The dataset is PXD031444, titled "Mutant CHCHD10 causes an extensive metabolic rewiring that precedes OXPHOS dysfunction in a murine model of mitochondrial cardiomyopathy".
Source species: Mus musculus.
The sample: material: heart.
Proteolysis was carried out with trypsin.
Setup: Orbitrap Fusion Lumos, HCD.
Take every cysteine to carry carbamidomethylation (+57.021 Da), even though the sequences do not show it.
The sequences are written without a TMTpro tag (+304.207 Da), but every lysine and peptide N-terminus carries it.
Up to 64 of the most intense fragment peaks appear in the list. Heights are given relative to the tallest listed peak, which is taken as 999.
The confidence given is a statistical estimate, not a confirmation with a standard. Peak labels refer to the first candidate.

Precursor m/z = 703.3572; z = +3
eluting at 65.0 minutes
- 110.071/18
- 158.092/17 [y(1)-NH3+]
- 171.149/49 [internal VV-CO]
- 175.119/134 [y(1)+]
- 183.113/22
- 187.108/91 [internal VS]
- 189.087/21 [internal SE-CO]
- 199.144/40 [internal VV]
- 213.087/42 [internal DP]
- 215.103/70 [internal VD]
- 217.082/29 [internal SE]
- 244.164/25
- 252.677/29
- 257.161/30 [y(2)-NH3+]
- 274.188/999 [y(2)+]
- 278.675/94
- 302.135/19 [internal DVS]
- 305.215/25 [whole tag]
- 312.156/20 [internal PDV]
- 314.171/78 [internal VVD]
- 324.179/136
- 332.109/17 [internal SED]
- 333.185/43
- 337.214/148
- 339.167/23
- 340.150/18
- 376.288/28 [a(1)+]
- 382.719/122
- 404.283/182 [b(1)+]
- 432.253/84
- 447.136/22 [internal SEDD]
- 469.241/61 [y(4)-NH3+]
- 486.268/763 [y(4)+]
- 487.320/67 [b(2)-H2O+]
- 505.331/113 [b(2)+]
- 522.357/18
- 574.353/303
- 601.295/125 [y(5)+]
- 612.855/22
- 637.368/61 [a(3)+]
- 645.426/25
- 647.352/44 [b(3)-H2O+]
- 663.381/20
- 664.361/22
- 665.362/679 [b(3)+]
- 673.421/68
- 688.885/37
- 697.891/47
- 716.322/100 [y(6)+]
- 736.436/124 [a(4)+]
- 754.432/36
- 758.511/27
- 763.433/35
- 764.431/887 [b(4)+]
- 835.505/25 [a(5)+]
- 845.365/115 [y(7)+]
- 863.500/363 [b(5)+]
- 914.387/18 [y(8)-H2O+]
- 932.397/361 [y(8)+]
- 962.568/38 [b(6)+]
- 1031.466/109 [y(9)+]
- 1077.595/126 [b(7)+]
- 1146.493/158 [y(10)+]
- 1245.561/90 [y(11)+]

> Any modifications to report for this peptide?
No reportable modification.

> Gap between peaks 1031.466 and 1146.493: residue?
The distance between the peaks is 115.027, which fits the residue mass of aspartate (D), 115.027.

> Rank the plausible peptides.
VTCVVVDVSEDDPDVR (99%)

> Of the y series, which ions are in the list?
y1, y2, y4, y5, y6, y7, y8, y9, y10 and y11.

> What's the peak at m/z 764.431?
m/z 764.431 corresponds to b(4)+, i.e. the first 4 residues (VTCV), charge 1+.